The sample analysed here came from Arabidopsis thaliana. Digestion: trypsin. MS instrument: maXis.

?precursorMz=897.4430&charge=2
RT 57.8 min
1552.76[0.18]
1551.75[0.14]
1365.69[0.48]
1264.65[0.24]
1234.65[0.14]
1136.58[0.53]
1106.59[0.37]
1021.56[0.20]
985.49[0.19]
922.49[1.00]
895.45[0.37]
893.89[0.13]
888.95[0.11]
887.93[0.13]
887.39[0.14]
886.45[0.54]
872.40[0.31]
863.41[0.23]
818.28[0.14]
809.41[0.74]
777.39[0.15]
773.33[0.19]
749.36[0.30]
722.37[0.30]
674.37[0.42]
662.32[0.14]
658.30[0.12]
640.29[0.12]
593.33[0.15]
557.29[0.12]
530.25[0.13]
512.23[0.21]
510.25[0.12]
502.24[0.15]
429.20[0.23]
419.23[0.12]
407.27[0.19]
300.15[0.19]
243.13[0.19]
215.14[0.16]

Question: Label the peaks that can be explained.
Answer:
y3: 407.27
y5: 593.33
y6: 722.37
y7: 809.41
y8: 922.49
y9: 1021.56
y10: 1136.58
y11: 1264.65
y12: 1365.69
y14: 1551.75
b2: 243.13
b3: 300.15
b4: 429.20
b5: 530.25
b6: 658.30
b7: 773.33
b8: 872.40
b9: 985.49
b5-18: 512.23
b6-18: 640.29
a2: 215.14
y14 M+1: 1552.76

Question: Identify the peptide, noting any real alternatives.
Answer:
  LEGETQDVLSEADFLK (prob. 99%)